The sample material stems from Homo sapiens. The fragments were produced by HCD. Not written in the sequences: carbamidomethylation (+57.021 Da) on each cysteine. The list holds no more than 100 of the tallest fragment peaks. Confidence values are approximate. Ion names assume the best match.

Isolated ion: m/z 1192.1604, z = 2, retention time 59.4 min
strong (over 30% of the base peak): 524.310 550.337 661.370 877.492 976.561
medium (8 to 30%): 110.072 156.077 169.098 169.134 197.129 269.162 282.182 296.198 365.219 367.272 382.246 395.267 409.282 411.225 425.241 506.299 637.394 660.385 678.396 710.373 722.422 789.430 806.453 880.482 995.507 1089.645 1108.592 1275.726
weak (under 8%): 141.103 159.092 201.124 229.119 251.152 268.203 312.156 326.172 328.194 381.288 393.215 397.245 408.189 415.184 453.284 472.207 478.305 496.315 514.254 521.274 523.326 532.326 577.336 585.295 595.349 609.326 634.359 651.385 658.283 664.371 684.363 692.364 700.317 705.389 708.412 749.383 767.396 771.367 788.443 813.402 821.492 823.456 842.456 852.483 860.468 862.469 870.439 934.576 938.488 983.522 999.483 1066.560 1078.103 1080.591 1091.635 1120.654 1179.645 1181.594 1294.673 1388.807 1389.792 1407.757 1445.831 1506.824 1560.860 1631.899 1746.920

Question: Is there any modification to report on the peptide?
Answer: No reportable modification.

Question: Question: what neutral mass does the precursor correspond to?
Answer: 2382.306 Da, i.e. (m/z − 1.00728) × 2.

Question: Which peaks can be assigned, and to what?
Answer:
  110.072 imm(H)
  141.103 internal PA-CO
  156.077 y1
  159.092 imm(W)
  169.098 internal PA
  169.134 internal PV-CO
  197.129 internal PV
  201.124 a2
  229.119 b2
  251.152 y2-H2O
  269.162 y2
  282.182 internal PAL
  296.198 internal PVV
  326.172 b3
  382.246 y3
  395.267 internal PALI
  397.245 a4
  409.282 internal IPVV
  415.184 internal IDAD
  425.241 b4
  453.284 y4
  496.315 a5
  506.299 b5-H2O
  524.310 b5
  550.337 y5
  595.349 internal PVVIDA
  637.394 b6
  661.370 y6-NH3
  678.396 y6
  789.430 y7-NH3
  806.453 y7
  823.456 b8
  860.468 y8-NH3
  877.492 y8
  938.488 b9
  976.561 y9
  995.507 b10
  1078.103 y20^2+
  1080.591 a11
  1089.645 y10
  1108.592 b11
  1275.726 y11
  1294.673 b12
  1388.807 y12
  1407.757 b13
  1445.831 y13
  1506.824 b14
  1560.860 y14
  1631.899 y15
  1746.920 y16

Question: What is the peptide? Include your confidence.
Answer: DIPVVIDADGLWLVAQQPALIH (secure, 99%)

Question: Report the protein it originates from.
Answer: ATP-dependent (S)-NAD(P)H-hydrate dehydratase (NAXD, Q8IW45), residues 175 to 196.

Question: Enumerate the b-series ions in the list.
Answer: b2, b3, b4, b5, b6, b8, b9, b10, b11, b12, b13 and b14.

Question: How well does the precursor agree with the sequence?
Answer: By calculation the m/z is 1192.1546, which means an error of +4.8 ppm.